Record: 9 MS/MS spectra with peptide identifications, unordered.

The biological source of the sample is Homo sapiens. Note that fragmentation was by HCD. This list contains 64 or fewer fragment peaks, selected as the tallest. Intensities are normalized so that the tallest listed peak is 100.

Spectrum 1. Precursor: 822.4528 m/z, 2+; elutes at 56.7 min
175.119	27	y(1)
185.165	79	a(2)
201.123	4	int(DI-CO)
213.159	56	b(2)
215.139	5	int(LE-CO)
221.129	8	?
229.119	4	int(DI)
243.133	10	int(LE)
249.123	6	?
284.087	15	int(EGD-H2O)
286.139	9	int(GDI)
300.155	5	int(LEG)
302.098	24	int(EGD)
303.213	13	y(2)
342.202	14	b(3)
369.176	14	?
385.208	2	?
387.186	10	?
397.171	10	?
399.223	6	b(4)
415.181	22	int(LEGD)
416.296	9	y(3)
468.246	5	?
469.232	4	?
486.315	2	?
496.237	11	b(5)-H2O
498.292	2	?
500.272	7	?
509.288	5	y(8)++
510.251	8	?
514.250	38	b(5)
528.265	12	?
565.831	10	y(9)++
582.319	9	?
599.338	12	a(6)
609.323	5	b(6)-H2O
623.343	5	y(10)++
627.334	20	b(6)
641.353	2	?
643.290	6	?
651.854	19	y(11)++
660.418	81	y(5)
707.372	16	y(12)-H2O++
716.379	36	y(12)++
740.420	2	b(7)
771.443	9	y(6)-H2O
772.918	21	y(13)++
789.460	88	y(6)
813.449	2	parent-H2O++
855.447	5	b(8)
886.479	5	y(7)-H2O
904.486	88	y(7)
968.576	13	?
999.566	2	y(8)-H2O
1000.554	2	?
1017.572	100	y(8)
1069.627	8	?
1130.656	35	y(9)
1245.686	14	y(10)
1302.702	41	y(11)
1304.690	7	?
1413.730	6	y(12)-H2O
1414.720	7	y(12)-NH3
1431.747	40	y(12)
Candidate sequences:
1. VLEGDILDEPFLKR | 99%
Bonds covered: 12 of 13; Precursor neutral mass: 1642.891 Da

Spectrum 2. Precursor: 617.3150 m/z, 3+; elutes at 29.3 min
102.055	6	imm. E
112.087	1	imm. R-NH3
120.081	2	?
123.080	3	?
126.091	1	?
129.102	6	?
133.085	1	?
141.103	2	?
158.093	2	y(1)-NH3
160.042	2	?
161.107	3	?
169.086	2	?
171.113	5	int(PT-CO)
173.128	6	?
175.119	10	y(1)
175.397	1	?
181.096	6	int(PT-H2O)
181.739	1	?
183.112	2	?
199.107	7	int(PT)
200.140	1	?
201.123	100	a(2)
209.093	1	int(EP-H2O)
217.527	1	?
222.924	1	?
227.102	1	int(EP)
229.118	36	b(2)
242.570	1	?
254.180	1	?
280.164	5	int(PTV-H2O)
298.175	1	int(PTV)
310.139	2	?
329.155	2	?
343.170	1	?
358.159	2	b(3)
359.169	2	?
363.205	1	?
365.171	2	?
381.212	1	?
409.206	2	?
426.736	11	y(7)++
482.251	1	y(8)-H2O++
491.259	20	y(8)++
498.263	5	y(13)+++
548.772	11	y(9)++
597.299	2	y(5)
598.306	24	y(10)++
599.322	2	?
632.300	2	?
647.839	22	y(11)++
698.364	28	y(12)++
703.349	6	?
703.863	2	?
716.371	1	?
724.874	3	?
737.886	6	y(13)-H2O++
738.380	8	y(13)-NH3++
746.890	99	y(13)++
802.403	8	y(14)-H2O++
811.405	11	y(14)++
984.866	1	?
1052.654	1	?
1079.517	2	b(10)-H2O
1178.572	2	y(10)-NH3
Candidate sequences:
1. DLEPTVVDEVRTGTYR | 99%
Bonds covered: 10 of 15; Precursor neutral mass: 1848.923 Da

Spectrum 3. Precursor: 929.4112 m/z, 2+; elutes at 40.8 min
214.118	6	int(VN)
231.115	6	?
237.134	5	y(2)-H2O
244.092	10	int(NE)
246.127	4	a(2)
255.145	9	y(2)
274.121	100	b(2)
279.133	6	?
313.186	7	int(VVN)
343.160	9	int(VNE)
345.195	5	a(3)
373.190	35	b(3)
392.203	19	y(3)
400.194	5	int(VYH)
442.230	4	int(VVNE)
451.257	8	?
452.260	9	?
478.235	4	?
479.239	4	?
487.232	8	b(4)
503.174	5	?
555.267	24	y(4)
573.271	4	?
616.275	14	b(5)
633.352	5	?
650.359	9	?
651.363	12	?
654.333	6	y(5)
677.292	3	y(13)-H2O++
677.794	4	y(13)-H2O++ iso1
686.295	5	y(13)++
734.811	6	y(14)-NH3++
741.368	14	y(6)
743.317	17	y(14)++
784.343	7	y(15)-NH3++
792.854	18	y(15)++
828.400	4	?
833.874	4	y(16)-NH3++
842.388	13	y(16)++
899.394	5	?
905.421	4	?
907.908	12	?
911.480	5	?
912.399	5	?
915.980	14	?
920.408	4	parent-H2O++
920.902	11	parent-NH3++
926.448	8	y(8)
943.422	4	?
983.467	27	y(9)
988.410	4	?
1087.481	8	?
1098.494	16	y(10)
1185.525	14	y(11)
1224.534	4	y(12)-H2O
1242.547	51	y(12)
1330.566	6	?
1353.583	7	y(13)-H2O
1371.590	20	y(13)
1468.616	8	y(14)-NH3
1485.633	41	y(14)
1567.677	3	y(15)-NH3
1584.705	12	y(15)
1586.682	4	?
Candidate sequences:
1. [Carbamyl]-MVVNEGSDGGQSVYHVH | 99%
Bonds covered: 14 of 16; Precursor neutral mass: 1856.808 Da

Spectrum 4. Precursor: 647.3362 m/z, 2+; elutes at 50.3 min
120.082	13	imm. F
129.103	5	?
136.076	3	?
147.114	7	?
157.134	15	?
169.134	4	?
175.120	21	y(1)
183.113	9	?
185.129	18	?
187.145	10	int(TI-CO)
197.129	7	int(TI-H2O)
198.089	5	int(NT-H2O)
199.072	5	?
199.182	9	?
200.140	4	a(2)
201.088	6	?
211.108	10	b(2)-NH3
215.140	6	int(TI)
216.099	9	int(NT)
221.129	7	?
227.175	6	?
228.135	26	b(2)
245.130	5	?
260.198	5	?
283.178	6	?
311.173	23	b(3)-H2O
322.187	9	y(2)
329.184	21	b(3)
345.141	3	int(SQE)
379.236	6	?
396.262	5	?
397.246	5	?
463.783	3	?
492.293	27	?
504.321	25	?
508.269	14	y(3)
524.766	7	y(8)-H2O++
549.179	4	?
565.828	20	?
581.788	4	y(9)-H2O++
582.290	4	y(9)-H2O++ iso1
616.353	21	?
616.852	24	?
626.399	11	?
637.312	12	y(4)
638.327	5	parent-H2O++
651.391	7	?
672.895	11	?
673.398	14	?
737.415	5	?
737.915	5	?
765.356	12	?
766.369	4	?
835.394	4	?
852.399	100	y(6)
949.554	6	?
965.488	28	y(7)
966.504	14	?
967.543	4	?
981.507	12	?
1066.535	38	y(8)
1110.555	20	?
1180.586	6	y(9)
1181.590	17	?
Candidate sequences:
1. LNTISQEWFR | 99%
Bonds covered: 8 of 9; Precursor neutral mass: 1292.658 Da

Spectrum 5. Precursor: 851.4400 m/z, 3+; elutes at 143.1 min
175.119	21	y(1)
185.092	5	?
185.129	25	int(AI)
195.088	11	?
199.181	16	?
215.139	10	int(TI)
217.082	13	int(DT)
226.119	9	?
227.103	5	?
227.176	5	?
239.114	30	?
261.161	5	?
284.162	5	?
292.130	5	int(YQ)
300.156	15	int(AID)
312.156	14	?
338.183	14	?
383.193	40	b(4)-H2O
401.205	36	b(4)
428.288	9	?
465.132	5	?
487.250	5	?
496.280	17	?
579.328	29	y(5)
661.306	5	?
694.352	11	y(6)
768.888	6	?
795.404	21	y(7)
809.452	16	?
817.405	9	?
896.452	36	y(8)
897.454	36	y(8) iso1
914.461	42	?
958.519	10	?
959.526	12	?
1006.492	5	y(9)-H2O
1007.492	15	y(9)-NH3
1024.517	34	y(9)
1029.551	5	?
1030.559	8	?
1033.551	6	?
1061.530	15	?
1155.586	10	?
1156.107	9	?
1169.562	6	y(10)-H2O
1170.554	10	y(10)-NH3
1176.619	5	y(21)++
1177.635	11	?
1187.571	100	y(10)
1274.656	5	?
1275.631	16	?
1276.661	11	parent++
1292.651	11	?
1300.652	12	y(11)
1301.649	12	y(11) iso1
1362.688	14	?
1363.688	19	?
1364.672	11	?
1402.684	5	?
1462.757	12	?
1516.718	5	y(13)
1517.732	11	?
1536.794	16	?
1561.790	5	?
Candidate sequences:
1. AQ[Deamidated]ISSHVKAIDTIYQTTDFSGIR | 85%
2. AQISSHVKAIDTIYQTTDFSGIR as its M+1 isotope | 15%
Either deamidation, or the instrument picked a heavier isotope.
Bonds covered: 11 of 22; Precursor neutral mass: 2551.298 Da

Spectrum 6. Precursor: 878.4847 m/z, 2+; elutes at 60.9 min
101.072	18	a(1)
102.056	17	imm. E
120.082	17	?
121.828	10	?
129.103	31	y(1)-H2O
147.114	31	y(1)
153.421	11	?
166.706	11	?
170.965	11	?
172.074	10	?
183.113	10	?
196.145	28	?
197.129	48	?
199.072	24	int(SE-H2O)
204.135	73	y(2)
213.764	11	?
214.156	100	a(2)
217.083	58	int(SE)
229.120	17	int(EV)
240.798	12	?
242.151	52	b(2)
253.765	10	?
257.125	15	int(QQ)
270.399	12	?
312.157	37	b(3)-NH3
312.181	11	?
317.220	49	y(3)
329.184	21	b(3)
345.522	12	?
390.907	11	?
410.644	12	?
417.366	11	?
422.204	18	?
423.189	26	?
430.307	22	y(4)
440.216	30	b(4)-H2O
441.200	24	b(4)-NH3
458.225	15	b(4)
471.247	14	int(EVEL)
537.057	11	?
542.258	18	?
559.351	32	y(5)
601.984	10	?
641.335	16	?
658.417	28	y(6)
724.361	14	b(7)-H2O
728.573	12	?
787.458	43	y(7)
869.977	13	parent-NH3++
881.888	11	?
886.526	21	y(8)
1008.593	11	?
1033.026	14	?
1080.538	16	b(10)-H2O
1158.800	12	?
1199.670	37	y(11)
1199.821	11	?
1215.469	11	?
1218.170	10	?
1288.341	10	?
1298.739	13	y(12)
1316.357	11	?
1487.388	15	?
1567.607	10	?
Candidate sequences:
1. QLSEVGQQVEVELLGK | 99%
Bonds covered: 12 of 15; Precursor neutral mass: 1754.955 Da

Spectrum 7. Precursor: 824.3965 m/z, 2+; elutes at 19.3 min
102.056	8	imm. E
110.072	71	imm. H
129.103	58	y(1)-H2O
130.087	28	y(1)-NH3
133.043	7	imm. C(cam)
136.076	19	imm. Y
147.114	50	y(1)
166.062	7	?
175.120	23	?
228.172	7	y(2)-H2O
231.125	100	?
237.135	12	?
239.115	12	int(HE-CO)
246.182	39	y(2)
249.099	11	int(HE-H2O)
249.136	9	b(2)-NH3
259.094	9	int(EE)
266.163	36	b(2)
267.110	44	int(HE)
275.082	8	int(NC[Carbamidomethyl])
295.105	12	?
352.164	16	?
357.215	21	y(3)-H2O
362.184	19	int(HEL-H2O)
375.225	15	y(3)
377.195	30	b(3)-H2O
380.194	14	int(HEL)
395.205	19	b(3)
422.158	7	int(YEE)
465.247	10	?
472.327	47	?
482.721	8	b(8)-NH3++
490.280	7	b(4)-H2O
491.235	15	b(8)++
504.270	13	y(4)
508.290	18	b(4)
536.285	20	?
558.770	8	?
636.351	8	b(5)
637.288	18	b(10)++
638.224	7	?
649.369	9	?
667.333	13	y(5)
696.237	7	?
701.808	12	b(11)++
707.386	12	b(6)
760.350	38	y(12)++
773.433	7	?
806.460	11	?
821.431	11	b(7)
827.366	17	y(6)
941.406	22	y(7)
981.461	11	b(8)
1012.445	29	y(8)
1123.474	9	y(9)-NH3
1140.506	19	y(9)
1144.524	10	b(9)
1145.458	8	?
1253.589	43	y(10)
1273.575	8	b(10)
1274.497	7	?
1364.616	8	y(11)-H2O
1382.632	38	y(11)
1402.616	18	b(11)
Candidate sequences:
1. KHELQANC[Carbamidomethyl]YEEVK | 99%
Bonds covered: 12 of 12; Precursor neutral mass: 1646.778 Da

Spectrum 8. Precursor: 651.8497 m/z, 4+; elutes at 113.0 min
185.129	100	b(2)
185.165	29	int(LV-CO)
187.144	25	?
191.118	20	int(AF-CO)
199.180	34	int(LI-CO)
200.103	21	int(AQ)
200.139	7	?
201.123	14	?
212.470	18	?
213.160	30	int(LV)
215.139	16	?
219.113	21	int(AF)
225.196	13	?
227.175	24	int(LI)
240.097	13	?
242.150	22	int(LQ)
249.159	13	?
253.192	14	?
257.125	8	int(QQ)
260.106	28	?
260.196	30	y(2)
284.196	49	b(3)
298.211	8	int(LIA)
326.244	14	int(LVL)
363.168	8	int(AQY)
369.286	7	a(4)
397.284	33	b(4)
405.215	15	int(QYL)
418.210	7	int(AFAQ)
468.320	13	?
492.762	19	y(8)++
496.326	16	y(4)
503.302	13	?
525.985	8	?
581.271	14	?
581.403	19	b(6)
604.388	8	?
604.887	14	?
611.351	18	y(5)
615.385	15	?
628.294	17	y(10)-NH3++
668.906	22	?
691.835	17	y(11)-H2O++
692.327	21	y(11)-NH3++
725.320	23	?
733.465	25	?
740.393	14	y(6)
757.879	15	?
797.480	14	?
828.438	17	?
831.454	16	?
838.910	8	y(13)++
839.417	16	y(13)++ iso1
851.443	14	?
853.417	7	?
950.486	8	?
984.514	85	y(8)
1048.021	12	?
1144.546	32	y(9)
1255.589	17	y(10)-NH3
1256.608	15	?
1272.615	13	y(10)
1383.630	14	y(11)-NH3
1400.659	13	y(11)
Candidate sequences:
1. ALVLIAFAQYLQQC[Carbamidomethyl]PFEDHVKL as its M+1 isotope | 90%
Bonds covered: 13 of 21; Precursor neutral mass: 2603.370 Da (M+1 peak)

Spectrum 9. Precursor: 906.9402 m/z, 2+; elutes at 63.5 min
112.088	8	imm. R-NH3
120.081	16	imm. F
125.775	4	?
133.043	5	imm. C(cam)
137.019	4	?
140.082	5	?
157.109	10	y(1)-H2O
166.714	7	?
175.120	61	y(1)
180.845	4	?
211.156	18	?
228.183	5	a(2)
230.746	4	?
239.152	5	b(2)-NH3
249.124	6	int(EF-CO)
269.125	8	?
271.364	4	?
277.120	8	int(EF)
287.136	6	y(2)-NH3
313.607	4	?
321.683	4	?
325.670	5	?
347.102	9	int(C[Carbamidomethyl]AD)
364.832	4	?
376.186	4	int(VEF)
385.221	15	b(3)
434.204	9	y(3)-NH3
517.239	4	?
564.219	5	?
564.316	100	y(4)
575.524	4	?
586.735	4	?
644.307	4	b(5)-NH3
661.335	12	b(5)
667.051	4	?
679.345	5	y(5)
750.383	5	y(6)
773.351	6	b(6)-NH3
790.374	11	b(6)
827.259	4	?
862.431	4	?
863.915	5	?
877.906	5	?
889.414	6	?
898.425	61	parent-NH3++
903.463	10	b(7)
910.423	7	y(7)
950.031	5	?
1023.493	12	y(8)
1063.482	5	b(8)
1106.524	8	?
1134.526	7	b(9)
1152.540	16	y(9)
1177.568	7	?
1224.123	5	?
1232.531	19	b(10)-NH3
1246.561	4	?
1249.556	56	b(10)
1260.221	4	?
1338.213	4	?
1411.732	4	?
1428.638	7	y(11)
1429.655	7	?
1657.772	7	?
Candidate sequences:
1. RVEFEELC[Carbamidomethyl]ADLFER | 99%
Bonds covered: 8 of 13; Precursor neutral mass: 1811.866 Da